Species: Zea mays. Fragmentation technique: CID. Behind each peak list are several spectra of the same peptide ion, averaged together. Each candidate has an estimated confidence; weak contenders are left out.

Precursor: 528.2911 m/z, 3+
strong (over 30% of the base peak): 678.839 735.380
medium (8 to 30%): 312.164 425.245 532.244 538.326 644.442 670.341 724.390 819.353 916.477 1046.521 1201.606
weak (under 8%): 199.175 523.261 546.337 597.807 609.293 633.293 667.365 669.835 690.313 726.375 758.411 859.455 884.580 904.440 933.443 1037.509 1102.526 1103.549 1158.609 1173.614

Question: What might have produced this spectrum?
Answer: LIYRPDTGEILGVH (confident, 99%)

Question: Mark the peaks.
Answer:
  312.164 y3+
  425.245 y4+
  538.326 y5+
  667.365 y6+
  724.390 y7+
  1037.509 y10+
  678.839 y12++
  735.380 y13++
  546.337 b4+
  758.411 b6+
  859.455 b7+
  916.477 b8+
  523.261 b9++
  1158.609 b10+
  669.835 y12-H2O++
  726.375 y13-H2O++
  199.175 a2+
  532.244 YRPD internal
  670.341 y12-H2O++ M+1

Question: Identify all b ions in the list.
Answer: b4, b6, b7, b8, b9 and b10.